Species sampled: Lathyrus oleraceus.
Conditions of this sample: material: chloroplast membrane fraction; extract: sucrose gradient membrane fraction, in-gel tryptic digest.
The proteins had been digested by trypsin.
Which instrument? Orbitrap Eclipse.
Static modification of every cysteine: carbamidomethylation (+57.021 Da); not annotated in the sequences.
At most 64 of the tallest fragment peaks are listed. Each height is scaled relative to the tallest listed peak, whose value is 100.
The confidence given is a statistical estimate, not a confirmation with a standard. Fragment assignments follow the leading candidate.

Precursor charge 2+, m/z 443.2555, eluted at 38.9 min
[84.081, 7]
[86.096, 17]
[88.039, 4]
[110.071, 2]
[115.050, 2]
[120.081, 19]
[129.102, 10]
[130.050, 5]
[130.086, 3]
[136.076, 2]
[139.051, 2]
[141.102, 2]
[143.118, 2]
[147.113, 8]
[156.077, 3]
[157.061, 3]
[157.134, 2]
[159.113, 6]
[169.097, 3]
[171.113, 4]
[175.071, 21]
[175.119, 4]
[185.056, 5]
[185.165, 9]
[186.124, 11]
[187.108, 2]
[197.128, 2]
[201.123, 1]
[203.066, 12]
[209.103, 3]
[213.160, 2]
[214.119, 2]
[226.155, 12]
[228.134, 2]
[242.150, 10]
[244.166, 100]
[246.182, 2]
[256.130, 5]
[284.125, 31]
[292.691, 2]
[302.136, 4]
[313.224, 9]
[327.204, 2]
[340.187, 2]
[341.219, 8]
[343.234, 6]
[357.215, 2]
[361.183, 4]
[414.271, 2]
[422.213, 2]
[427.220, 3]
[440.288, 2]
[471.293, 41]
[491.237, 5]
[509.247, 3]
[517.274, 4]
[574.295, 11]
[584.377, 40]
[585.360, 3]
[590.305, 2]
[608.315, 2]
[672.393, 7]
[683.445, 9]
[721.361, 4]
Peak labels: 84.081 is K-NH3 immonium; 86.096 is L/I immonium; 88.039 is a1; 129.102 is y1-H2O; 130.086 is y1-NH3; 143.118 is internal-IG-CO; 147.113 is y1; 159.113 is internal-SV-CO; 169.097 is internal-SV-H2O; 171.113 is internal-IG; 175.071 is a2; 185.056 is b2-H2O; 185.165 is internal-VI-CO; 187.108 is internal-SV; 197.128 is internal-VP; 203.066 is b2; 213.160 is internal-VI; 226.155 is y2-H2O; 228.134 is internal-GAV; 242.150 is internal-IGA; 244.166 is y2; 284.125 is b3-H2O; 292.691 is y6++; 302.136 is b3; 341.219 is internal-VIGA; 343.234 is y3; 357.215 is internal-SVIG; 414.271 is y4; 471.293 is y5; 584.377 is y6; 683.445 is y7
Hits: {"DSVIGAVPK": "firm, 99%"}
Monoisotopic mass: 884.4967 Da
Error: -0.3 ppm
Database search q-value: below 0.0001
Precursor neutral mass: 884.496 Da